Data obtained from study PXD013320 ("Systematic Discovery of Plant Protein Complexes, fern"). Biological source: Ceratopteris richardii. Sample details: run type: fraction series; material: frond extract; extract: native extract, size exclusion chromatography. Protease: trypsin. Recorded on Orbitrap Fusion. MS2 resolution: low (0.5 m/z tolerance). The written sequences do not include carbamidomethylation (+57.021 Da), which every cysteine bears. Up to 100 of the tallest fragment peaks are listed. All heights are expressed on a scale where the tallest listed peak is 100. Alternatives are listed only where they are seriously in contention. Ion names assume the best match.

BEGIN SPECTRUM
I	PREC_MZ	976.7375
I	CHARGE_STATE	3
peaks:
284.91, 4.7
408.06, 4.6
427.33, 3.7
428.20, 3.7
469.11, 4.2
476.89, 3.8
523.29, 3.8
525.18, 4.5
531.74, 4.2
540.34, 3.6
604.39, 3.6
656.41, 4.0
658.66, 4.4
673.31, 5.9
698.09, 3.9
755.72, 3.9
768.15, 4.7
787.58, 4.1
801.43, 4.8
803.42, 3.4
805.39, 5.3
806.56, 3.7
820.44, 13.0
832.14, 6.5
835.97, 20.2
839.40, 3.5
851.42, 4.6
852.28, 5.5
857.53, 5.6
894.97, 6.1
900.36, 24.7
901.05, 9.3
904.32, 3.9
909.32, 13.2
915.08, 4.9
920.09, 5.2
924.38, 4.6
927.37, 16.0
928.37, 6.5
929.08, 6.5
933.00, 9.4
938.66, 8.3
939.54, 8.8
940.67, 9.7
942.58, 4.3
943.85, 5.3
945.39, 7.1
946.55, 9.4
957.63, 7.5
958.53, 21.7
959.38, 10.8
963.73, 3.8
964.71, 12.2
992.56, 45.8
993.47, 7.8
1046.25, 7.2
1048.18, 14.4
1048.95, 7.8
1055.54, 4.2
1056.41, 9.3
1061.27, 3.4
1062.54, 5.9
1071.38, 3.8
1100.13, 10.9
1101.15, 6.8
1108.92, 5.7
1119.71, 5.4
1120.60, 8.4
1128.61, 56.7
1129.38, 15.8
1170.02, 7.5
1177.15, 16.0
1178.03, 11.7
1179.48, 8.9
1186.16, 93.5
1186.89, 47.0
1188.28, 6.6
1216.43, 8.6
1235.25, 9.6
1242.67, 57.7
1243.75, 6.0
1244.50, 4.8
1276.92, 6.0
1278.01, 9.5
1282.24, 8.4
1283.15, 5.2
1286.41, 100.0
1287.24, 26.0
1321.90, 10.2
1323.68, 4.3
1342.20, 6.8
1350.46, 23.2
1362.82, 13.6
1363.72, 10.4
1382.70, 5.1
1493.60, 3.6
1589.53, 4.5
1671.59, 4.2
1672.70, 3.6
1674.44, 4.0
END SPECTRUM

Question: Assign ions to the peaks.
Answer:
  820.44 y6
  1062.54 y8 +EL
  835.97 y13++
  900.36 y14++ +E
  943.85 y15++ +S
  992.56 y16++ +P
  1056.41 y17++ +Q
  1100.13 y18++ +S
  1128.61 y19++ +G
  1186.16 y20++ +D
  1242.67 y21++ +I
  1286.41 y22++ +S
  1321.90 y23++ +A
  1350.46 y24++ +G
  673.31 b7
  945.39 b10 +GSQ
  1589.53 b16
  1186.89 b22++
  1493.60 y12-NH3
  1177.15 y20-H2O++
  540.34 b6-H2O
  927.37 b10-H2O

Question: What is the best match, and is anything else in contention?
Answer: NDGASIDGSQPSECGNNYELYTEDHR (0.99)

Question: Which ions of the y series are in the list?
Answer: y6, y8, y13, y14, y15, y16, y17, y18, y19, y20, y21, y22, y23 and y24.

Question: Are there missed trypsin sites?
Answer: No, none.

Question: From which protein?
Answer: Beta-glucosidase (KP509_04G111500, A0A8T2UZ83), residues 162 to 187.

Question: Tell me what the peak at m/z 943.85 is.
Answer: The identity of the m/z 943.85 peak is y15++: the last 15 residues (SECGNNYELYTEDHR), charge 2+.